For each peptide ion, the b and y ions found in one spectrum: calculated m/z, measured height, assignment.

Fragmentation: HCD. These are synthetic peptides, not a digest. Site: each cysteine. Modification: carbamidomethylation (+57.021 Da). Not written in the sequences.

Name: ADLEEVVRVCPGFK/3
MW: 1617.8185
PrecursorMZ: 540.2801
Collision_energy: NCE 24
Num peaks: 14
147.11 3 y1
187.07 17 b2
294.18 1 y2
300.16 5 b3
429.20 2 b4
432.23 3 y7++
448.26 3 y4
481.77 5 y8++
531.30 12 y9++
595.82 53 y10++
660.34 74 y11++
716.88 100 y12++
756.38 2 b7
774.40 46 y13++

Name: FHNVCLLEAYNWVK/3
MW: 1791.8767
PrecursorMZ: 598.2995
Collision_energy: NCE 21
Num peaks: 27
147.11 31 y1
246.18 5 y2
285.13 3 b2
329.64 9 b5++
355.19 4 y5++
386.18 42 b6++
390.71 5 y6++
399.18 3 b3
432.26 6 y3
442.73 32 b7++
455.23 7 y7++
498.25 24 b4
507.25 27 b8++
511.77 11 y8++
542.77 14 b9++
546.30 18 y4
658.28 23 b5
681.32 3 b11++
709.37 48 y5
771.36 83 b6
774.36 6 b12++
780.40 67 y6
884.44 23 b7
909.45 100 y7
1013.49 5 b8
1022.53 16 y8
1084.52 4 b9

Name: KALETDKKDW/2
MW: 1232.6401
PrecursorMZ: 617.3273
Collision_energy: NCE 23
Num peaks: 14
205.10 9 y1
320.12 25 y2
448.22 8 y3
457.77 15 b8++
515.28 100 b9++
553.28 32 y9++
576.31 24 y4
658.34 29 b6
786.44 10 b7
792.39 13 y6
914.53 19 b8
921.43 11 y7
1034.52 23 y8
1105.55 32 y9

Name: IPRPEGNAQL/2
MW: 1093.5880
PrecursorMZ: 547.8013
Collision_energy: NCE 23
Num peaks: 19
132.10 5 y1
211.14 1 b2
260.16 12 y2
331.20 3 y3
367.25 6 b3
382.71 5 b7++
418.22 22 b8++
445.24 1 y4
482.25 100 b9++
491.26 17 y9++
502.26 1 y5
593.34 3 b5
650.36 1 b6
728.36 4 y7
764.40 13 b7
835.44 33 b8
884.46 2 y8
963.50 11 b9
981.51 4 y9

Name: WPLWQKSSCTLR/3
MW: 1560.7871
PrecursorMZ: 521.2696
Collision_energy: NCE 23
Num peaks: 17
284.14 7 b2
288.20 1 y2
318.66 2 y5++
362.18 2 y6++
389.25 6 y3
397.22 6 b3
426.22 8 y7++
490.25 8 y8++
507.26 2 b8++
549.28 7 y4
583.29 35 y9++
583.30 35 b4
636.31 9 y5
639.83 42 y10++
688.36 100 y11++
723.35 11 y6
851.44 3 y7